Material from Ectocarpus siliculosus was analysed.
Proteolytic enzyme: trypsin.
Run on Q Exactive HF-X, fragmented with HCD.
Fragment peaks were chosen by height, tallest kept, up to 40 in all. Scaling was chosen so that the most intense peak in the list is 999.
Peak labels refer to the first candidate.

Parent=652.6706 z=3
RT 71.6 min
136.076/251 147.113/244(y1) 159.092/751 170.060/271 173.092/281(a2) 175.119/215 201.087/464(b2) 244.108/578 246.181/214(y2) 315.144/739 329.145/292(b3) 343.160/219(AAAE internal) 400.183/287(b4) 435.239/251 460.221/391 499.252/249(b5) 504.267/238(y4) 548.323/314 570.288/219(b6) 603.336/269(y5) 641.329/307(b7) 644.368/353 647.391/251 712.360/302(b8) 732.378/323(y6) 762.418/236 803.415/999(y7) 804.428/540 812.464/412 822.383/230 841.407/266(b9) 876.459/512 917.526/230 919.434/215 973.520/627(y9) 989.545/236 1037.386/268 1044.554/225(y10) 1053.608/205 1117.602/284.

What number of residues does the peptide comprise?
Its length is 20 residues.

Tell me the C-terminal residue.
The residue is lysine (K).

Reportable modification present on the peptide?
No reportable modification.

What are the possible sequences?
AEQAVAAAEAAGIAEVEEVK
Estimated probability: 99%
Probably co-isolated: WGALNDVILM[Oxidation]R, charge 2, m/z 652.35; its peaks: y1 175.119, b2 244.108, b3 315.144, y3 435.239, y4 548.323, y5 647.391, y6 762.418, y7 876.459, y8 989.545, y10 1117.602